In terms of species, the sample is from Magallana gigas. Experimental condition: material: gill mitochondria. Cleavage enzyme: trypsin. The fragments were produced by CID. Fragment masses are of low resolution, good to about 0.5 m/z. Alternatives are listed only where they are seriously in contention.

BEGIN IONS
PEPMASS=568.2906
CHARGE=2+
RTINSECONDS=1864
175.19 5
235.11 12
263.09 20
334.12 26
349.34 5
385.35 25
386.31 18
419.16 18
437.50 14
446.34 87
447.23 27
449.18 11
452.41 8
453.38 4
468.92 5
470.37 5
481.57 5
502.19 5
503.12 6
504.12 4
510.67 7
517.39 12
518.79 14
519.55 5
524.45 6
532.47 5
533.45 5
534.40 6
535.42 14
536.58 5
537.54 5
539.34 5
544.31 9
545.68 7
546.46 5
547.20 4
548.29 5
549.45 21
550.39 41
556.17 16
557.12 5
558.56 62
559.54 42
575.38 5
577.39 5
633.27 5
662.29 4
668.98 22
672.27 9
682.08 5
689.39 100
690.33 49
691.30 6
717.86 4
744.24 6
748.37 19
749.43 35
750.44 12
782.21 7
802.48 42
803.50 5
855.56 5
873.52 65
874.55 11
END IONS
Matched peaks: 175.19 -> y1 +R | 349.34 -> y3 +SS | 446.34 -> y4 +P | 517.39 -> y5 +A | 689.39 -> y7 +DG | 802.48 -> y8 +I | 873.52 -> y9 +A | 437.50 -> y9^2 | 518.79 -> y10^2 +Y | 263.09 -> b2 +VY | 334.12 -> b3 +A | 855.56 -> y9-H2O | 544.31 -> b5-H2O | 235.11 -> a2 | 534.40 -> a5 | 672.27 -> b7-H2O or y7-NH3 | 803.50 -> y8 13C
Putative peptide: VYAIDGAPSSR
Chance of being right: 99%
Modified residues: none
Monoisotopic mass: 1134.5669 Da
Mass error: -0.3 ppm
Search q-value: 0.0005
Precursor neutral mass: 1134.567 Da
Residues whose order the peaks leave open: D5-G6